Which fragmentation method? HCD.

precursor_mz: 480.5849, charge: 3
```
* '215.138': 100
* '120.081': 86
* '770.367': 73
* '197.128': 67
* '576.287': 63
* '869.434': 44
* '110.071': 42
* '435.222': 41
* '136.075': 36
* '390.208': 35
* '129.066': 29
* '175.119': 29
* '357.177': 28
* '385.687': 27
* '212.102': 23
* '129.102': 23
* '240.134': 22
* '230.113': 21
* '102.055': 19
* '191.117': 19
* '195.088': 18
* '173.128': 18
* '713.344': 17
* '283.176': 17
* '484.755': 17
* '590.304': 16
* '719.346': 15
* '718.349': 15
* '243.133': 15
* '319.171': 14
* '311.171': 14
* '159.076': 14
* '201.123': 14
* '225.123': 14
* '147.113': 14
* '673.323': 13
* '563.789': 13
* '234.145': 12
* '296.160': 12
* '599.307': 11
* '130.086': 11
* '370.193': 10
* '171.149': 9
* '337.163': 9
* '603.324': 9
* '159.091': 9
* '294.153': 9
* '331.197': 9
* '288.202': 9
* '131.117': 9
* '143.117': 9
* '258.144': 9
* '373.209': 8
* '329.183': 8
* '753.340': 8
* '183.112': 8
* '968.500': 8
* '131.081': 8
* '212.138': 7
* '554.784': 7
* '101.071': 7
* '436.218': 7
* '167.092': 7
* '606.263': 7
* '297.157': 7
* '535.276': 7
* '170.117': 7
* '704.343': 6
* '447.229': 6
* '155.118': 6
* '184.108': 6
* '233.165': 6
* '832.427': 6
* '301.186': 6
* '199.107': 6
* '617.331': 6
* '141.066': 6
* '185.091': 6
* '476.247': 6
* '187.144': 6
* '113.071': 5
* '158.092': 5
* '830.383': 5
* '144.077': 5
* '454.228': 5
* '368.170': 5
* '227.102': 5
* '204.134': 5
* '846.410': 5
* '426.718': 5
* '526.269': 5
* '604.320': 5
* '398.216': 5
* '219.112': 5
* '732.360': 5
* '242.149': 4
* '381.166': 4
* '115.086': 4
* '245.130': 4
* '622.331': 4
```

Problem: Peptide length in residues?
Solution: It has 14 residues.

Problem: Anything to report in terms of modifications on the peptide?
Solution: No.

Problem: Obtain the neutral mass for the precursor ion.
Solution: 1438.733 Da, from (m/z − 1.00728) × 3.

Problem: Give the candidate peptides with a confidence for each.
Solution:
  EIAGTVVGHWAGSR, probability 99%

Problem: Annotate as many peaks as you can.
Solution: [(101.071, "int(AG-CO)"), (102.055, "a1"), (110.071, "H immonium"), (129.066, "int(AG)"), (131.081, "int(GT-CO)"), (141.066, "int(GT-H2O)"), (158.092, "y1-NH3"), (159.076, "int(GT)"), (159.091, "W immonium"), (167.092, "int(GH-CO)"), (173.128, "int(TV-CO)"), (175.119, "y1"), (183.112, "int(TV-H2O)"), (195.088, "int(GH)"), (201.123, "int(TV)"), (212.102, "int(AGT-H2O)"), (215.138, "a2"), (225.123, "b2-H2O"), (230.113, "int(AGT)"), (240.134, "int(GTV-H2O)"), (242.149, "int(IAG)"), (243.133, "b2"), (258.144, "int(GTV)"), (294.153, "int(VGH)"), (296.160, "b3-H2O"), (319.171, "y3"), (329.183, "int(AGTV)"), (357.177, "y6++"), (381.166, "int(GHW)"), (385.687, "y7++"), (390.208, "y4"), (435.222, "y8++"), (454.228, "b5-H2O"), (484.755, "y9++"), (526.269, "y10-H2O++"), (535.276, "y10++"), (554.784, "y11-H2O++"), (563.789, "y11++"), (576.287, "y5"), (590.304, "y12-H2O++"), (599.307, "y12++"), (713.344, "y6"), (753.340, "y7-NH3"), (770.367, "y7"), (869.434, "y8"), (968.500, "y9")]

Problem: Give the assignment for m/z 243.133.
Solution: At m/z 243.133 the ion is b2, which denotes the first 2 residues (EI), charge 1+.